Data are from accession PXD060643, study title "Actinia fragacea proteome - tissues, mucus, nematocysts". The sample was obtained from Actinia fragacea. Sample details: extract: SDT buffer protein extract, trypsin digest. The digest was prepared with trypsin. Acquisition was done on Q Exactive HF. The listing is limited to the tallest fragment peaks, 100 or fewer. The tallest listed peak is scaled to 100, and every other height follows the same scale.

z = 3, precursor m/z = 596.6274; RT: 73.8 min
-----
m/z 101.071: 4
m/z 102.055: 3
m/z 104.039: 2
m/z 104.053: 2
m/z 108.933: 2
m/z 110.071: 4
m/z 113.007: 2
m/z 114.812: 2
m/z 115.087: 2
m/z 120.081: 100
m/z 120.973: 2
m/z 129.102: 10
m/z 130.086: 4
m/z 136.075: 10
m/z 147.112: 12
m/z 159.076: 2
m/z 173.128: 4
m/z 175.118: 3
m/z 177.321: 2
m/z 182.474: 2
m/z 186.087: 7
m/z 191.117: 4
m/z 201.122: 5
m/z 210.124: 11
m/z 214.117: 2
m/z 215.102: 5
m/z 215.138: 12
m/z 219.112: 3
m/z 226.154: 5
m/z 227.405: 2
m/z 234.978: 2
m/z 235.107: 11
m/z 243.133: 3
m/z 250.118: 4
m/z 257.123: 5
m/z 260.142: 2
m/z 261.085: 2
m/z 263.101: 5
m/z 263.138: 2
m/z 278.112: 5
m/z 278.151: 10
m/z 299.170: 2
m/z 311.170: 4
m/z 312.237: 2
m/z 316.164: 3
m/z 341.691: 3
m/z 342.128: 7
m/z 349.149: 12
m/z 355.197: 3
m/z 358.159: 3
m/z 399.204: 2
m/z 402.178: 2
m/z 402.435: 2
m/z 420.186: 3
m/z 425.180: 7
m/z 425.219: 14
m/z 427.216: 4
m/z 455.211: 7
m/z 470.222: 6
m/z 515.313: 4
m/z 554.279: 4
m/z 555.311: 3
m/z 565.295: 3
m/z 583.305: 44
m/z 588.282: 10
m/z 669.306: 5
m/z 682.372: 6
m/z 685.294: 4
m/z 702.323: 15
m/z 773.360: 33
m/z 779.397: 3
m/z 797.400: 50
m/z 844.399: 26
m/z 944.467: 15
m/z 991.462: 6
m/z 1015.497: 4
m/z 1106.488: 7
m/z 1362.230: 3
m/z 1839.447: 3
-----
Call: KPEDIVDFAANYFMK - 0.99
Modifications: none
Formula: C83H122N18O24S
Mass error: +0.2 ppm
Intensity explained: 83%
Backbone bonds with an ion: 13 of 14
Order taken from the database: K1-P2
Peak labels:
m/z 120.08: F immonium
m/z 797.40: b7+
m/z 583.31: b5+
m/z 773.36: y6+
m/z 844.40: y7+
m/z 944.47: b8+
m/z 702.32: y5+
m/z 425.22: y3+
m/z 147.11: y1+
m/z 349.15: int ANY
m/z 235.11: int DF-CO
m/z 588.28: y4+
m/z 278.15: y2+
m/z 136.08: Y immonium
m/z 129.10: y1-H2O+
m/z 1106.49: y9+
m/z 342.13: int PED
m/z 455.21: int PEDI
m/z 425.18: int NYF
m/z 186.09: int AN
m/z 682.37: b6+
m/z 470.22: b4+
m/z 991.46: y8+
m/z 226.15: b2+
m/z 263.10: int DF
m/z 669.31: int PEDIVD
m/z 278.11: int NY
m/z 215.10: int VD
m/z 257.12: int AAN
m/z 130.09: y1-NH3+
m/z 554.28: int PEDIV
m/z 191.12: int FA-CO
m/z 250.12: int NY-CO
m/z 1015.50: b9+
m/z 685.29: y5-NH3+
m/z 341.69: b6++
m/z 555.31: a5+
m/z 420.19: int AANY
m/z 219.11: int FA
m/z 102.06: E immonium
m/z 565.30: b5-H2O+
m/z 358.16: int EDI
m/z 355.20: b3+
m/z 260.14: y2-H2O+
m/z 399.20: b7++
m/z 104.05: M immonium